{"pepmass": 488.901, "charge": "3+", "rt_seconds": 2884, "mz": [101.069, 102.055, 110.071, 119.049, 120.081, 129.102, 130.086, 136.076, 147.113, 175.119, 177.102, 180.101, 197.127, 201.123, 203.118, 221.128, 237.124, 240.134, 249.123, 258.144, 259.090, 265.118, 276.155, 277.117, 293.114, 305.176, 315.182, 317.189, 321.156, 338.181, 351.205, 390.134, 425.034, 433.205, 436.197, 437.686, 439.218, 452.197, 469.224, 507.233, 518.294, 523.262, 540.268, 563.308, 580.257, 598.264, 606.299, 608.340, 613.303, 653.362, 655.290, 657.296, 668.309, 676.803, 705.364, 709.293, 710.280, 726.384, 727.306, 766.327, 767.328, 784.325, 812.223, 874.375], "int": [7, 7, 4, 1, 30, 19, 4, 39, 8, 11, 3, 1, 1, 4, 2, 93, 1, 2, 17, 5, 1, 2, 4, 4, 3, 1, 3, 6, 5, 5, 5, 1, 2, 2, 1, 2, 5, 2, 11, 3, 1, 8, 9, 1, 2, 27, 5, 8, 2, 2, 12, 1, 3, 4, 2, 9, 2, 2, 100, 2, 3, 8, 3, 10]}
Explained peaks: {"y(1)": 147.113, "y(2)": 276.155, "y(3)": 439.218, "y(4)": 540.268, "y(5)": 655.290, "y(6)": 784.325, "b(4)": 518.294, "y(1)-H2O": 129.102, "y(1)-NH3": 130.086, "y(2)-H2O": 258.144, "y(6)-H2O": 766.327, "imm E": 102.055, "imm F": 120.081, "imm Y": 136.076}
Assignment: IKEFYEDTYEK
Estimated confidence: 0.99
Modifications: none
Matched intensity: 28%
Cleavages seen: 7 of 10
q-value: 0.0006
Observed mass: 1463.681 Da
Order taken from the database: I1-F4
Probable co-eluting peptide: TFEEMYR, charge 2, m/z 488.21; its peaks: y(1) 175.119, b(2) 249.123, y(2) 338.181, y(3) 469.224, y(4) 598.264, y(5) 727.306, y(6) 874.375

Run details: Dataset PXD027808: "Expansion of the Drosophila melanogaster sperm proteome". Biological source: Drosophila melanogaster. Digest: trypsin. Data were collected on Q Exactive.